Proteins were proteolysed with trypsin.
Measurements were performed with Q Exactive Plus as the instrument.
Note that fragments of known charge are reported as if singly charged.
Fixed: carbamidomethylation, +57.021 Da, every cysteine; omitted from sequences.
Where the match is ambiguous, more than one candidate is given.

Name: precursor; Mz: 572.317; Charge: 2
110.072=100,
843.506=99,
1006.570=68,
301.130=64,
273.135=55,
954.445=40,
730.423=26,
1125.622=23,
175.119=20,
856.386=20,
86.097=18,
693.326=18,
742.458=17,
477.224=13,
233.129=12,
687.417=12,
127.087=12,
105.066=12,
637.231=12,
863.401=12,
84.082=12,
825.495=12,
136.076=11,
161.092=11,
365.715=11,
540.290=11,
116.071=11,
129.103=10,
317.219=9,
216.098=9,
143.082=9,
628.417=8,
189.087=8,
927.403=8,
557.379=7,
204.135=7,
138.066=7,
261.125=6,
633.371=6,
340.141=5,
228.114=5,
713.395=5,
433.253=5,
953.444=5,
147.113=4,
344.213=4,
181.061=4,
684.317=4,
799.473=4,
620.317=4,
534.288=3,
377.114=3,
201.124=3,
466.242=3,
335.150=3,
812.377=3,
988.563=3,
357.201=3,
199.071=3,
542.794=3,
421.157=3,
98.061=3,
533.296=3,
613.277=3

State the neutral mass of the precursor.
1142.619 Da. Working: subtract the proton mass 1.00728 from the m/z, then multiply by 2.

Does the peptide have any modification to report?
Modifications to report: none.

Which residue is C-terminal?
Arginine, symbol R.

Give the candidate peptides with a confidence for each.
  HYTNAGLLVR 99%

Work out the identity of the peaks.
86.097: Imm-L/I
110.072: Imm-H
136.076: Imm-Y
175.119: y1
216.098: TN internal
273.135: a2
301.130: b2
557.379: y5
628.417: y6
742.458: y7
825.495: y8-H2O
843.506: y8
988.563: y9-H2O
1006.570: y9